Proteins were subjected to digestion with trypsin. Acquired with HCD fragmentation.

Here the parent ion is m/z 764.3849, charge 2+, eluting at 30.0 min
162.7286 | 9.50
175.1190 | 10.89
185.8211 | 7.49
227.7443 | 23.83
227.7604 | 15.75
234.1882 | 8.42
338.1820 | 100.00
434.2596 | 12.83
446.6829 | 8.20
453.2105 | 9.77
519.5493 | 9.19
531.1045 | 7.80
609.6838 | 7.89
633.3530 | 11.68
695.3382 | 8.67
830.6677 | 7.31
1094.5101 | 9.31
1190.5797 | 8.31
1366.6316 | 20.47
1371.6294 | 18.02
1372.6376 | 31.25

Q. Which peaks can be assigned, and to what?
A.
ion	m/z
y1	175.1190
y2	338.1820
y3	453.2105
y5	695.3382
y9	1094.5101
b1	434.2596
b3	633.3530
b8	1190.5797

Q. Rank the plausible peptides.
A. [TMTpro]-EAQAELEDYR
ID confidence: 99%
Alternative assignments: nothing close

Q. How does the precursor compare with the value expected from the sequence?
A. The m/z should be 764.3841 in theory, so the error is +1.0 ppm.

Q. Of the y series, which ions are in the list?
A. y1, y2, y3, y5 and y9.